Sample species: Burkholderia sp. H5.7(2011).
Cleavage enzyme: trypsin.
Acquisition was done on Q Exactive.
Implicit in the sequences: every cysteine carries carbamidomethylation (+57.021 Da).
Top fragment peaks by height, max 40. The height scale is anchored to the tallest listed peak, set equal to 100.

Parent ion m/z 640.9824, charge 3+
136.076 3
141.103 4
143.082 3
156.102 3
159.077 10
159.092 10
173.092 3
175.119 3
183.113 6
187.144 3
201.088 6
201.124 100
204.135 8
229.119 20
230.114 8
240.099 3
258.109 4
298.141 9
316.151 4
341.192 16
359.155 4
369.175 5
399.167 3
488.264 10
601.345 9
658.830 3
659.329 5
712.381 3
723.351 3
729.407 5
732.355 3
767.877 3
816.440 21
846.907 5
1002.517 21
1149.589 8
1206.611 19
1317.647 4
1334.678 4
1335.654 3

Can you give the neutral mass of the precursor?
A neutral mass of 1919.925 Da follows from (m/z − 1.00728) × 3.

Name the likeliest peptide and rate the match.
DLSAAEQGFWSQLFHGK - high, 99%

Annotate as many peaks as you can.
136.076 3 ?
141.103 4 ?
143.082 3 AA internal
156.102 3 ?
159.077 10 SA internal
159.092 10 immonium W
173.092 3 AE-CO internal
175.119 3 ?
183.113 6 ?
187.144 3 ?
201.088 6 AE internal
201.124 100 a2
204.135 8 y2
229.119 20 b2
230.114 8 SAA internal
240.099 3 EQ-H2O internal
258.109 4 EQ internal
298.141 9 b3-H2O
316.151 4 b3
341.192 16 y3
359.155 4 SAAE internal
369.175 5 b4-H2O
399.167 3 ?
488.264 10 y4
601.345 9 y5
658.830 3 y11-H2O^2
659.329 5 y11-NH3^2
712.381 3 y6-NH3
723.351 3 y12-H2O^2
729.407 5 y6
732.355 3 y12^2
767.877 3 y13^2
816.440 21 y7
846.907 5 y15^2
1002.517 21 y8
1149.589 8 y9
1206.611 19 y10
1317.647 4 y11-NH3
1334.678 4 y11
1335.654 3 ?

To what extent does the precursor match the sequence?
theoretical_mz=640.9795; error=+4.6 ppm.